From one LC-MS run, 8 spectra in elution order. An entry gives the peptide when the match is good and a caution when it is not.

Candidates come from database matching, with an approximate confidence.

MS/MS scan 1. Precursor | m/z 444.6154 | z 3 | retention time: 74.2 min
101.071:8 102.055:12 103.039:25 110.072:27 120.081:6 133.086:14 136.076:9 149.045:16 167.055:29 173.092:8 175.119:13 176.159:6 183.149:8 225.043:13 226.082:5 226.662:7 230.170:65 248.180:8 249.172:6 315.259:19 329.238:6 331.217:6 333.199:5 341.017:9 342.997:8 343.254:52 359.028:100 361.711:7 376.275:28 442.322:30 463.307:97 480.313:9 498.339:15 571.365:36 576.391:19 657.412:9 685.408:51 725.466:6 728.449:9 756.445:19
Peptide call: [TMT6plex]-LVENALSK[TMT6plex] (0.99)
Ions assigned:
102.055 imm. E
230.170 intact tag
315.259 a1+
343.254 b1+
376.275 y1+
442.322 b2+
463.307 y2+
571.365 b3+
576.391 y3+
657.412 a4+
685.408 b4+
728.449 a5+
756.445 b5+

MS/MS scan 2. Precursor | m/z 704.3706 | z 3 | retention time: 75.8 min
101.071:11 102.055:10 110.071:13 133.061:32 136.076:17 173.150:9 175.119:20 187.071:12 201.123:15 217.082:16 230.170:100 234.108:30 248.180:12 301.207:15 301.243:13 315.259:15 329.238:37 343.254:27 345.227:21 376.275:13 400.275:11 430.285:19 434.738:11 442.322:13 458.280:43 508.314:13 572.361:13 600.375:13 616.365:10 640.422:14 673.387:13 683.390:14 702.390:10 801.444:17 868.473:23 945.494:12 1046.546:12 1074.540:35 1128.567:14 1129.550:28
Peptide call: [TMT6plex]-VEPQQGIPGDDTALN[Deamidated]GIR selected as M+1 (0.80) / other (0.20)
Ions assigned:
101.071 imm. Q
102.055 imm. E
175.119 y1+
230.170 intact tag
301.243 a1+
329.238 b1+
345.227 y3+
430.285 a2+
458.280 b2+
683.390 b4+
868.473 b6+
1129.550 y11+

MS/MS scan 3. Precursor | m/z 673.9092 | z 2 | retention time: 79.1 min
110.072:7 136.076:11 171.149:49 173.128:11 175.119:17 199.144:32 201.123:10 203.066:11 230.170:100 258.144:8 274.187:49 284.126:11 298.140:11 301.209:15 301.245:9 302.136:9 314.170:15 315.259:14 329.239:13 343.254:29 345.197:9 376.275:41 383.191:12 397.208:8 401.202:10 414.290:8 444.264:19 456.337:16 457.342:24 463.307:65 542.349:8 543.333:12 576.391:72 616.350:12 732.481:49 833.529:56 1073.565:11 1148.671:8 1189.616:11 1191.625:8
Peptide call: VVDSLTGVLSK[TMT6plex] (0.99)
Ions assigned:
171.149 a2+
173.128 internal SL-CO
199.144 b2+
201.123 internal SL
203.066 internal DS
230.170 intact tag
258.144 internal TGV
284.126 internal VDS-H2O
302.136 internal VDS
314.170 b3+
376.275 y1+
383.191 b4-H2O+
401.202 b4+
463.307 y2+
576.391 y3+
732.481 y5+
833.529 y6+
1148.671 y9+

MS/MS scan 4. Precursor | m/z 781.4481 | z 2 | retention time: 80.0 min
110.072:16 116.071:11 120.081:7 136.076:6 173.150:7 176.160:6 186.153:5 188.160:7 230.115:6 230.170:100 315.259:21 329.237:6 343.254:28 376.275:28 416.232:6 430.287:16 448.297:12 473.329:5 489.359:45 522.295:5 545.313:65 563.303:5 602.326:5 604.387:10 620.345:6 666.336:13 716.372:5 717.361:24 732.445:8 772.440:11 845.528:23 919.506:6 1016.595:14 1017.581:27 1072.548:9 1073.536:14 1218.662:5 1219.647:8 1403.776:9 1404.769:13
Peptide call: [TMT6plex]-ISN[Deamidated]GN[Deamidated]IQDLK[TMT6plex] (0.99)
Ions assigned:
230.170 intact tag
315.259 a1+
343.254 b1+
376.275 y1+
430.287 b2+
489.359 y2+
545.313 b3+
604.387 y3+
717.361 b5+
732.445 y4+
772.440 precursor-H2O++
845.528 y5+
1017.581 y7+
1073.536 b8+

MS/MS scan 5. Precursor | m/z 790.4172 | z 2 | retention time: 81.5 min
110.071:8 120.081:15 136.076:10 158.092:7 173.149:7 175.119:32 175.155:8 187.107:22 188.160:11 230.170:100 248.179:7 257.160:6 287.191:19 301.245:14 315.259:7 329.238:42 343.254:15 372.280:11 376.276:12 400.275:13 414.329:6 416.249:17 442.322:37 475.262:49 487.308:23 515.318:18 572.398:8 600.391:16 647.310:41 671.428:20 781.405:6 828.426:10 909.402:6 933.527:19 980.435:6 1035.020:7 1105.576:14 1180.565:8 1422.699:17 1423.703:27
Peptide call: [TMT6plex]-GLSLAFDGDSNVR (0.99)
Ions assigned:
120.081 imm. F
158.092 y1-NH3+
175.119 y1+
230.170 intact tag
257.160 y2-NH3+
287.191 b1+
372.280 a2+
400.275 b2+
475.262 y4+
487.308 b3+
572.398 a4+
600.391 b4+
647.310 y6+
671.428 b5+
781.405 precursor-H2O++
909.402 y8+
933.527 b7+
980.435 y9+
1105.576 b9+
1180.565 y11+

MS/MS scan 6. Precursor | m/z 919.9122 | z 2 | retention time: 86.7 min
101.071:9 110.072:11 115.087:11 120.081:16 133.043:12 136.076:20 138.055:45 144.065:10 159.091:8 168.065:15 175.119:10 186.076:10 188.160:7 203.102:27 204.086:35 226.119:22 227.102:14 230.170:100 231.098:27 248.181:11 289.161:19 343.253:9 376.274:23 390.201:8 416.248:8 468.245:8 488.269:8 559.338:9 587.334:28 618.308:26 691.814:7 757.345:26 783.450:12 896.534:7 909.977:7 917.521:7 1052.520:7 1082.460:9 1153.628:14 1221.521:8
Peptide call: [TMT6plex]-WSDWYDSGRPEPD (0.60) / other (0.40)
Ions assigned:
136.076 imm. Y
159.091 imm. W
230.170 intact tag
231.098 y2+
416.248 b1+
618.308 b3+
691.814 b9++
757.345 y7+
1082.460 b6+
1221.521 y10+

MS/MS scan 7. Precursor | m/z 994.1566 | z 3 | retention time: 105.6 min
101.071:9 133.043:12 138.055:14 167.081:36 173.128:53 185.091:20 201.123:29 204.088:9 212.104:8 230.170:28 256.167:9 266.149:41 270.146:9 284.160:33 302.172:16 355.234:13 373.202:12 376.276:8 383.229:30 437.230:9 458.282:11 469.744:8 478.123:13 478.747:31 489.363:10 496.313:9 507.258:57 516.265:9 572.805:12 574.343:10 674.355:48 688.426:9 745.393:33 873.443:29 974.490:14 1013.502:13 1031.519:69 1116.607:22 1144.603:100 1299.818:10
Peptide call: [TMT6plex]-VETDAQTGLPSVVLGEC[Carbamidomethyl]SDDSASISLT (0.90)
Ions assigned:
101.071 imm. Q
133.043 imm. C(cam)
230.170 intact tag
266.149 internal PSV-H2O
284.160 internal PSV
302.172 y3-H2O+
383.229 internal PSVV
458.282 b2+
478.123 internal C[Carbamidomethyl]SDD
496.313 internal PSVVL
674.355 b4+
745.393 b5+
873.443 b6+
974.490 b7+
1013.502 b8-H2O+
1031.519 b8+
1116.607 a9+
1144.603 b9+

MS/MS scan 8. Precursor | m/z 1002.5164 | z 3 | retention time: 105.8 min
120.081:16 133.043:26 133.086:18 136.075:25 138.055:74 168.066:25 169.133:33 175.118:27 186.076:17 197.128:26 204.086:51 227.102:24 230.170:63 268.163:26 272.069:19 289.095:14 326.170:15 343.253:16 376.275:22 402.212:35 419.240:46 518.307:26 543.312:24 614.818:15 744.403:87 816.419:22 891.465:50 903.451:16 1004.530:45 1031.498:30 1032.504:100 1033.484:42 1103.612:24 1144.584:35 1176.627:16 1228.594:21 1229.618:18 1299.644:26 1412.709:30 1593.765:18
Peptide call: [TMT6plex]-AGGQLC[Carbamidomethyl]SEPVAIEC[Carbamidomethyl]QAVLFPEVPFR selected as M+2 (0.90)
Ions assigned:
120.081 imm. F
133.043 imm. C(cam)
175.118 y1+
230.170 intact tag
268.163 internal PVA
326.170 internal EPV
402.212 y3-NH3+
419.240 y3+
518.307 y4+
543.312 b4+
744.403 y6+
816.419 b6+
891.465 y7+
903.451 b7+
1032.504 b8+
1103.612 y9+
1299.644 b11+

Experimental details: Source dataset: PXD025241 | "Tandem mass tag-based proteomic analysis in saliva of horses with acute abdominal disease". This sample is of Equus caballus origin. The sample: material: saliva; mixed conditions: acute abdominal disease and healthy horses with pooled internal standard. Proteins were digested with trypsin. MS/MS acquired on Q Exactive Plus.